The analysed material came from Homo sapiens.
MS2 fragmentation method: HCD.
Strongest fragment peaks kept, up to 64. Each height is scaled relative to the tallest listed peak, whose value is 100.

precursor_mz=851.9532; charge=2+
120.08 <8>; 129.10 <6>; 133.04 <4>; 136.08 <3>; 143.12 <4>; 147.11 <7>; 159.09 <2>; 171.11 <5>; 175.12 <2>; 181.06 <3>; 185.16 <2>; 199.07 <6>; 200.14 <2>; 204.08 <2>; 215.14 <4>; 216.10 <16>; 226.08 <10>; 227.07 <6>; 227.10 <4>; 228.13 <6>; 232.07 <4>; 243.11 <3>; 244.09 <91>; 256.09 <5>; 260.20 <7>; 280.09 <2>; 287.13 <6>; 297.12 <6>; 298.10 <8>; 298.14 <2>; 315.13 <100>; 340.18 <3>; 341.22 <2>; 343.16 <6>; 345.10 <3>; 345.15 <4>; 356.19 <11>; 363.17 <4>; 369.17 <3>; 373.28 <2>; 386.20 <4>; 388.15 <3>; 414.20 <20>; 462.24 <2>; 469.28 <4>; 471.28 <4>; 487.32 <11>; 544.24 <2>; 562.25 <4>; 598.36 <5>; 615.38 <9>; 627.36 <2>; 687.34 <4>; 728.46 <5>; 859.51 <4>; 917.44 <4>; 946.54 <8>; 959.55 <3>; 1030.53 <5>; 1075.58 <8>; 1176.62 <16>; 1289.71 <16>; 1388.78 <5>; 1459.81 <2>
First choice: NEAVLTESMIQNLIK (prob. 99%)
PTMs: none | Formula: C73H127N19O25S | Calculated mass: 1701.8971 Da | Precursor mass error: -3.1 ppm | Share of listed intensity explained: 80% | Backbone bonds with an ion: 13 of 14 | Protein: Protein diaphanous homolog 1 (DIAPH1, O60610) | Location: 882-896 | Observed mass: 1701.892 Da | Stretches of unproven order: N1-E2
Labelled peaks:
mz,ion
147.11,y1
260.20,y2
373.28,y3
487.32,y4
615.38,y5
728.46,y6
859.51,y7
946.54,y8
1075.58,y9
1176.62,y10
1289.71,y11
1388.78,y12
1459.81,y13
244.09,b2
315.13,b3
414.20,b4
129.10,y1-H2O
598.36,y5-NH3
226.08,b2-H2O
227.07,b2-NH3
297.12,b3-H2O
298.10,b3-NH3
216.10,a2
287.13,a3
386.20,a4
143.12,int AV-CO
171.11,int AV
200.14,int NL-CO
215.14,int LT
228.13,int NL
243.11,int QN
341.22,int NLI
356.19,int IQN
469.28,int IQNL